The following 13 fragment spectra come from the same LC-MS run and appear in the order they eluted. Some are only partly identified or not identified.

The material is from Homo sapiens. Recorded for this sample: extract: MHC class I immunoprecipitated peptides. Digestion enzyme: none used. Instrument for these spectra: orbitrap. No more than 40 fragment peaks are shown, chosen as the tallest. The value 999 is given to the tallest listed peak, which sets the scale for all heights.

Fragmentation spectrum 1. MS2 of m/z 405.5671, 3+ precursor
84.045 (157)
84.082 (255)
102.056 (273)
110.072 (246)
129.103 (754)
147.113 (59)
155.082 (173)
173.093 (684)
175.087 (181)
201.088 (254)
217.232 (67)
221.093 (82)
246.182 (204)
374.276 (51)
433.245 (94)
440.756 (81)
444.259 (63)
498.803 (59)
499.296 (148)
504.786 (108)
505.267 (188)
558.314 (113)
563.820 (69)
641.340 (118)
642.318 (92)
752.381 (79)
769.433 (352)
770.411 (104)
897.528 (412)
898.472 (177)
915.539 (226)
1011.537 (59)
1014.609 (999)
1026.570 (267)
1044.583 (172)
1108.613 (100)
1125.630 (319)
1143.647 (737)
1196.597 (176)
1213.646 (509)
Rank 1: AENERLQKKV
Est. probability: 0.80
Ion assignments:
m/z 246.182: y_2 +KV
m/z 374.276: y_3 +K
m/z 1014.609: y_8
m/z 1143.647: y_9 +E
m/z 201.088: b_2 +AE
m/z 498.803: y_8-18^2
m/z 499.296: y_8-17^2
m/z 563.820: y_9-17^2
m/z 173.093: a_2
m/z 84.045: imm E-18
m/z 84.082: imm K-17
m/z 102.056: imm E

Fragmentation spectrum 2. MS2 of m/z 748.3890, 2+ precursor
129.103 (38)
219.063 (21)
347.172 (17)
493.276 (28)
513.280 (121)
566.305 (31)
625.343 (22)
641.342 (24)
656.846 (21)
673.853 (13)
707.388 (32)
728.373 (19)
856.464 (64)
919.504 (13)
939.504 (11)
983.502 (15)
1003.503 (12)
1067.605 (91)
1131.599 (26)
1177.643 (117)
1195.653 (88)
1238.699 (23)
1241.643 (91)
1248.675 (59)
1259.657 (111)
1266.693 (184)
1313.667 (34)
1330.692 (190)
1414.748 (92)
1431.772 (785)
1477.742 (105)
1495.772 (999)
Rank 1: RLQDGASKM(ox)KQAF
Est. probability: 0.99
Intensity explained: 63% | Bond coverage: 8 of 12 | Organism: Homo sapiens
Ion assignments:
m/z 493.276: y_4
m/z 983.502: y_9
m/z 513.280: b_4
m/z 641.342: b_6 +GA
m/z 728.373: b_7 +S
m/z 856.464: b_8 +K
m/z 1003.503: b_9 +M(ox)
m/z 1131.599: b_10 +K
m/z 566.305: b_10^2
m/z 1259.657: b_11 +Q
m/z 1330.692: b_12 +A
m/z 347.172: y_3-18
m/z 919.504: y_9-64
m/z 939.504: b_9-64
m/z 1067.605: b_10-64
m/z 1195.653: b_11-64
m/z 1241.643: b_11-18
m/z 1266.693: b_12-64
m/z 1313.667: b_12-17
m/z 656.846: b_12-18^2
m/z 1495.772: precursor

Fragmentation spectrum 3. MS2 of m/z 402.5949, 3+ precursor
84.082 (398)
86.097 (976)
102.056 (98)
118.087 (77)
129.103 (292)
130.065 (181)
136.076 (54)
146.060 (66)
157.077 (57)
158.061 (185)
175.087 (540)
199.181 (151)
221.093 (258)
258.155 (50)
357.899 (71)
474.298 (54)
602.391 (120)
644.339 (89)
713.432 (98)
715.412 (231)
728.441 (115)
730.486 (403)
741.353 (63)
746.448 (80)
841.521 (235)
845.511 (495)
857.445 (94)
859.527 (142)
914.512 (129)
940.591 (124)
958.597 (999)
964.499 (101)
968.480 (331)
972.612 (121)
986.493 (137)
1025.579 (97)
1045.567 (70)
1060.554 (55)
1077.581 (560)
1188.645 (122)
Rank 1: no confident match

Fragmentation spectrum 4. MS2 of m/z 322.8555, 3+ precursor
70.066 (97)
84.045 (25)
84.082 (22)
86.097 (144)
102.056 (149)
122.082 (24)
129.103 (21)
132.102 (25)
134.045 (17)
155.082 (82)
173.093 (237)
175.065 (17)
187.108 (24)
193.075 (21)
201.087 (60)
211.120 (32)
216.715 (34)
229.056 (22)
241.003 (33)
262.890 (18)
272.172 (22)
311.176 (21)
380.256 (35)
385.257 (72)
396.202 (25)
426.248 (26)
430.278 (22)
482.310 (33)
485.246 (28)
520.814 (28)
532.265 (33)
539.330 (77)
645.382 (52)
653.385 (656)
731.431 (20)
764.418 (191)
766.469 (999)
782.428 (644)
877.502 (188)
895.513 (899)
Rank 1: AEARGPPRI
Est. probability: 0.95
Intensity explained: 60% | Bond coverage: 6 of 8 | Organism: Homo sapiens
Ion assignments:
m/z 132.102: y_1 +I
m/z 385.257: y_3 +PR
m/z 482.310: y_4 +P
m/z 539.330: y_5 +G
m/z 766.469: y_7 +AR
m/z 895.513: y_8 +E
m/z 201.087: b_2 +AE
m/z 485.246: b_5 +ARG
m/z 877.502: y_8-18
m/z 173.093: a_2
m/z 155.082: internal-GP
m/z 70.066: imm P
m/z 84.045: imm E-18
m/z 86.097: imm L/I
m/z 102.056: imm E

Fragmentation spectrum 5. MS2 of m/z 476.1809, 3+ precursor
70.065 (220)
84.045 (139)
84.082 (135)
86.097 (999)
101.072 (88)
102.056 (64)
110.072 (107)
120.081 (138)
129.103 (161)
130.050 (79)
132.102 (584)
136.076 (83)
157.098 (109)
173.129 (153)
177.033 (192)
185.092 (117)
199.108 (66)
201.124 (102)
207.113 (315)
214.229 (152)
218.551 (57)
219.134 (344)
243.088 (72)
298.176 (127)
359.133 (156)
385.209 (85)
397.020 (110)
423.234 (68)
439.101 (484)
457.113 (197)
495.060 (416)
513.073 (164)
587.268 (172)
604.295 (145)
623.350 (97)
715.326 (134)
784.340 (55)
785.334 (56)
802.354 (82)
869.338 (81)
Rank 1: unknown

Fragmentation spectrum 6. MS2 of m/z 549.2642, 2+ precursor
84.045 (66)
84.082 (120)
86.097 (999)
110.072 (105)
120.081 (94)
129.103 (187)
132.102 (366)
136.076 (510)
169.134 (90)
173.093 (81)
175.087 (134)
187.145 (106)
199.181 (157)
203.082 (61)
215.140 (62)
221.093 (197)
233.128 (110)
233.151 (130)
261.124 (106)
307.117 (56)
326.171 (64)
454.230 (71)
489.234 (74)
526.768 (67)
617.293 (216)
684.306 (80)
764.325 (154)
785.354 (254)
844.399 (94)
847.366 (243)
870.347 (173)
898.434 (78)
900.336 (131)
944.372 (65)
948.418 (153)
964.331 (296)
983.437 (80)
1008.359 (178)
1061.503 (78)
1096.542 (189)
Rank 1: YPVEQM(ox)TTI
Est. probability: 0.98
Intensity explained: 51% | Bond coverage: 6 of 8 | Organism: Homo sapiens
Ion assignments:
m/z 132.102: y_1 +I
m/z 233.151: y_2 +T
m/z 261.124: b_2 +YP
m/z 489.234: b_4 +VE
m/z 617.293: b_5 +Q
m/z 764.325: b_6 +M(ox)
m/z 215.140: y_2-18
m/z 847.366: b_7-18
m/z 948.418: b_8-18
m/z 233.128: a_2
m/z 326.171: internal-PVE
m/z 454.230: internal-PVEQ
m/z 84.045: imm E-18
m/z 86.097: imm L/I
m/z 136.076: imm Y

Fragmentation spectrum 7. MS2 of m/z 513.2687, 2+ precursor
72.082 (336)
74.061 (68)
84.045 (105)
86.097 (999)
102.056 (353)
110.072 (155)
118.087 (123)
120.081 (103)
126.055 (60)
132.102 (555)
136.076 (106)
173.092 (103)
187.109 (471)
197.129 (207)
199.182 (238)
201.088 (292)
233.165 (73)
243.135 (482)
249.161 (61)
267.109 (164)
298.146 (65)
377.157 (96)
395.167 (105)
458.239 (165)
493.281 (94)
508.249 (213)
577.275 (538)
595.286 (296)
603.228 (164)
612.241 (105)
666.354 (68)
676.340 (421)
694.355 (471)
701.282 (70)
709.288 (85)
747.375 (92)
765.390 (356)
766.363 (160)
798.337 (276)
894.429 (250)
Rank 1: HEQLSVAEI
Est. probability: 0.98
Intensity explained: 76% | Bond coverage: 7 of 8
Ion assignments:
m/z 132.102: y_1 +I
m/z 267.109: b_2 +HE
m/z 395.167: b_3 +Q
m/z 508.249: b_4 +L
m/z 595.286: b_5 +S
m/z 298.146: b_5^2
m/z 694.355: b_6 +V
m/z 765.390: b_7 +A
m/z 894.429: b_8 +E
m/z 243.135: y_2-18
m/z 377.157: b_3-18
m/z 577.275: b_5-18
m/z 676.340: b_6-18
m/z 747.375: b_7-18
m/z 666.354: a_6
m/z 173.092: internal-AE-28
m/z 187.109: internal-SV
m/z 201.088: internal-AE
m/z 72.082: imm V
m/z 84.045: imm E-18
m/z 86.097: imm L/I
m/z 102.056: imm E
m/z 110.072: imm H

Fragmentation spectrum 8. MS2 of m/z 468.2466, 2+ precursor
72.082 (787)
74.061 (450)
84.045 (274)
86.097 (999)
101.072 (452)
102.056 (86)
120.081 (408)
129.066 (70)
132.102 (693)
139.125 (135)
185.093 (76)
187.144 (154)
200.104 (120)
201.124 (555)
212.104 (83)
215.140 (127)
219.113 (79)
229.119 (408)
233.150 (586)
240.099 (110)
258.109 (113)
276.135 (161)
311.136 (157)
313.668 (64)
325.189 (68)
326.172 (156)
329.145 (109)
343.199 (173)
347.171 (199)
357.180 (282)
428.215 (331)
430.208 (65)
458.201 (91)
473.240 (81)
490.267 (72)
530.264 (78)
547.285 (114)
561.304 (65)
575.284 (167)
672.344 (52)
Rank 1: VEQAFQTI
Est. probability: 0.95
Intensity explained: 87% | Bond coverage: 6 of 7 | Organism: Homo sapiens
Ion assignments:
m/z 132.102: y_1 +I
m/z 233.150: y_2 +T
m/z 229.119: b_2 +VE
m/z 357.180: b_3 +Q
m/z 428.215: b_4 +A
m/z 575.284: b_5 +F
m/z 215.140: y_2-18
m/z 343.199: y_3-18
m/z 490.267: y_4-18
m/z 561.304: y_5-18
m/z 201.124: a_2
m/z 547.285: a_5
m/z 200.104: internal-QA
m/z 219.113: internal-AF
m/z 240.099: internal-EQ-18
m/z 258.109: internal-EQ
m/z 276.135: internal-FQ
m/z 311.136: internal-EQA-18
m/z 329.145: internal-EQA
m/z 347.171: internal-QAF
m/z 72.082: imm V
m/z 74.061: imm T
m/z 84.045: imm E-18
m/z 86.097: imm L/I
m/z 101.072: imm Q
m/z 102.056: imm E
m/z 120.081: imm F

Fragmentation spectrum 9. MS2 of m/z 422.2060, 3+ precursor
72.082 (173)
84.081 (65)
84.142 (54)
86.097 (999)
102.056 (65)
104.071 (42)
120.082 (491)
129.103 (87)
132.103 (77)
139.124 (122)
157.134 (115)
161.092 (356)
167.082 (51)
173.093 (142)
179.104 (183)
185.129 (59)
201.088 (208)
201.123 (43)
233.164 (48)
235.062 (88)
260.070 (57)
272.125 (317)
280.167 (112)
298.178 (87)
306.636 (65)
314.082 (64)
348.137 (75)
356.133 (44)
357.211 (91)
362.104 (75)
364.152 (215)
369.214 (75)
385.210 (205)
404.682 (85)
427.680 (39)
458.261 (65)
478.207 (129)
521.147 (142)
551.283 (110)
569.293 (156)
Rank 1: none found

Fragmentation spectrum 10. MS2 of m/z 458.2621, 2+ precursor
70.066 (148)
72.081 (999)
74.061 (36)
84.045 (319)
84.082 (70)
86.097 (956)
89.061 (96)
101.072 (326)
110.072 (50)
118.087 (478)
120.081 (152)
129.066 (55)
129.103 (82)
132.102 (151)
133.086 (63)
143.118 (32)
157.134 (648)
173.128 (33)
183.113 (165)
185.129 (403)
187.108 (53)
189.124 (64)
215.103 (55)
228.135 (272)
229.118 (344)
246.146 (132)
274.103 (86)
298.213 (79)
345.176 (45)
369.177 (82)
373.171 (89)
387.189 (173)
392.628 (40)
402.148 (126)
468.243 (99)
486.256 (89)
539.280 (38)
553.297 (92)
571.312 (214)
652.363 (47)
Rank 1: ALLGTDVQV
Est. probability: 0.90
Intensity explained: 78% | Bond coverage: 5 of 8 | Organism: Homo sapiens
Ion assignments:
m/z 118.087: y_1 +V
m/z 246.146: y_2 +Q
m/z 185.129: b_2 +AL
m/z 298.213: b_3 +L
m/z 571.312: b_6 +GTD
m/z 228.135: y_2-18
m/z 229.118: y_2-17
m/z 553.297: b_6-18
m/z 652.363: b_7-18
m/z 157.134: a_2
m/z 187.108: internal-DV-28
m/z 215.103: internal-DV
m/z 274.103: internal-GTD
m/z 373.171: internal-GTDV
m/z 387.189: internal-LGTD
m/z 72.081: imm V
m/z 74.061: imm T
m/z 84.045: imm Q-17
m/z 86.097: imm L/I
m/z 101.072: imm Q

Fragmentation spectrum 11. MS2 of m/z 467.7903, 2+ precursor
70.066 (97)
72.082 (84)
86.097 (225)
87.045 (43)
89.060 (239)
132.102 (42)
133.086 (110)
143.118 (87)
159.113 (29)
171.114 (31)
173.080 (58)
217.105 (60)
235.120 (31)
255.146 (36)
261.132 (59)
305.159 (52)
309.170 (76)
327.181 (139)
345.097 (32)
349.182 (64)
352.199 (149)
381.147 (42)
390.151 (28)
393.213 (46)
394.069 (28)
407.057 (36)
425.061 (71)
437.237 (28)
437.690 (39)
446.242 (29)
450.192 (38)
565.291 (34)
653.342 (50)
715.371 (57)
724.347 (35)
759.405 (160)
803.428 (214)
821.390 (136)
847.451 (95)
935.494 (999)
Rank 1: unidentified

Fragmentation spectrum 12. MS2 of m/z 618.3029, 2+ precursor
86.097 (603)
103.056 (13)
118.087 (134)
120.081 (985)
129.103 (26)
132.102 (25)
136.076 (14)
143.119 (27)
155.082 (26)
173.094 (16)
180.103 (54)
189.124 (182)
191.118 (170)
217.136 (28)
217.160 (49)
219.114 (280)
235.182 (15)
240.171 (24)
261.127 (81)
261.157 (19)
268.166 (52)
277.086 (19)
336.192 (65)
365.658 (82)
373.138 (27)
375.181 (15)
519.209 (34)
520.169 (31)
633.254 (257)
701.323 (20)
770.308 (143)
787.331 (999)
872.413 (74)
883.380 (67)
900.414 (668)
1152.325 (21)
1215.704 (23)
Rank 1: IM(ox)EENPGIFAV
Est. probability: 0.95
Intensity explained: 91% | Bond coverage: 7 of 10 | Organism: Homo sapiens
Ion assignments:
m/z 118.087: y_1 +V
m/z 189.124: y_2 +A
m/z 336.192: y_3 +F
m/z 261.127: b_2 +IM(ox)
m/z 519.209: b_4 +EE
m/z 633.254: b_5 +N
m/z 787.331: b_7 +PG
m/z 900.414: b_8 +I
m/z 770.308: b_7-17
m/z 883.380: b_8-17
m/z 872.413: a_8
m/z 155.082: internal-PG
m/z 191.118: internal-FA-28
m/z 219.114: internal-FA
m/z 268.166: internal-PGI
m/z 277.086: internal-M(ox)E
m/z 373.138: internal-EEN
m/z 520.169: internal-M(ox)EEN
m/z 86.097: imm L/I
m/z 120.081: imm F

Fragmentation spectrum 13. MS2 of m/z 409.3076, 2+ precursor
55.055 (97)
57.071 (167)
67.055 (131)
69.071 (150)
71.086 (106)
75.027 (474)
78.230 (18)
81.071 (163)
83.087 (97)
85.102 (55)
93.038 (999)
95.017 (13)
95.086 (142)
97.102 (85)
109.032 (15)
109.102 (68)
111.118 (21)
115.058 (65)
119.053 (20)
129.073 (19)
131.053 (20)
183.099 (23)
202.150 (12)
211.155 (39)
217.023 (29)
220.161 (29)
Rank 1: unidentified